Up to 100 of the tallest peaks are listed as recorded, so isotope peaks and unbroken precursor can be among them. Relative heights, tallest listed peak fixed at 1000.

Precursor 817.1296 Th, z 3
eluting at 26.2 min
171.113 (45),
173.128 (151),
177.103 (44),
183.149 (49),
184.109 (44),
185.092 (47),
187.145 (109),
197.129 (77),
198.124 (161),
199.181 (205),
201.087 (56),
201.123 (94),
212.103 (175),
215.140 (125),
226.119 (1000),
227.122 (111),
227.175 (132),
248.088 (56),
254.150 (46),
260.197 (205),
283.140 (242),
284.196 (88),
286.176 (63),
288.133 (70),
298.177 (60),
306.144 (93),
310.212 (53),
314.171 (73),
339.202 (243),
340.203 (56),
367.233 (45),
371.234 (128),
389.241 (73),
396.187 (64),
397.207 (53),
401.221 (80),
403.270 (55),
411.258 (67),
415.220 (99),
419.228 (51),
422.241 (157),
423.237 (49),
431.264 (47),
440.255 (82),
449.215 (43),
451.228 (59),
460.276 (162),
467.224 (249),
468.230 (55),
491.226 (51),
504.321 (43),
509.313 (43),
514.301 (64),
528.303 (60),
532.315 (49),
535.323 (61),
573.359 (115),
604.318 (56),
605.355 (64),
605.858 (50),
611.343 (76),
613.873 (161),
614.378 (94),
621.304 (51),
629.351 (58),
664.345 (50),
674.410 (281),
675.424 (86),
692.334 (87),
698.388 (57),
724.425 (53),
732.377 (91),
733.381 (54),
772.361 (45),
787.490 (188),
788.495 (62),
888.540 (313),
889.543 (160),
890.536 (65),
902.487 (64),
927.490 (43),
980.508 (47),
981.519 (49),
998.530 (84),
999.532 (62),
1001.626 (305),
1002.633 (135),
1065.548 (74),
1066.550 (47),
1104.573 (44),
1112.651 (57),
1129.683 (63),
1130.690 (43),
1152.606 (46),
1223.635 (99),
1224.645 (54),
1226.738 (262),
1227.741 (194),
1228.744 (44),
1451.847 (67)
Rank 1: LLGFTPSPNAPGAPQLTITLAELK
P(correct): 0.99
Elemental formula: C113H185N27O33
Monoisotopic mass: 2448.3628 Da
Precursor error: +1.7 ppm
Explained intensity: 69%
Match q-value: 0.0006
Measured neutral mass: 2448.367 Da
Peaks accounted for: 226.119 is internal APG, 888.540 is y_8, 1001.626 is y_9, 674.410 is y_6, 1226.738 is y_11, 467.224 is internal PSPNA, 339.202 is internal PQL, 283.140 is internal PNA, 260.197 is y_2, 199.181 is a_2, 1227.741 is y_11 iso1, 787.490 is y_7, 460.276 is y_4, 613.873 is y_11(2+), 889.543 is y_8 iso1, 1002.633 is y_9 iso1, 227.175 is b_2, 371.234 is y_3-18, 573.359 is y_5, 227.122 is internal APG iso1, 1223.635 is b_13, 415.220 is internal TLAE, 614.378 is y_11(2+) iso1, 306.144 is internal GFT, 284.196 is b_3, 998.530 is b_10, 389.241 is y_3, 314.171 is internal LAE, 288.133 is internal GFT-18, 1451.847 is y_14, 396.187 is internal PSPN, 605.355 is y_11-17(2+), 902.487 is y_18-17(2+), 514.301 is b_5-18, 286.176 is internal TLA, 1129.683 is y_10, 999.532 is b_10 iso1, 788.495 is y_7 iso1, 451.228 is internal PGAPQ, 698.388 is b_7-18, 1112.651 is y_10-17, 340.203 is internal PQL iso1, 468.230 is internal PSPNA iso1, 403.270 is a_4, 1224.645 is b_13 iso1, 419.228 is internal LGFT, 605.858 is y_11-17(2+) iso1, 532.315 is b_5, 981.519 is b_10-18 iso1, 431.264 is b_4, 980.508 is b_10-18, 1152.606 is b_12, 1228.744 is y_11 iso2, 504.321 is a_5, 1130.690 is y_10 iso1, 927.490 is b_9

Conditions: The proteins underwent trypsin digestion. The instrument in this experiment was Q Exactive; ions were fragmented by HCD.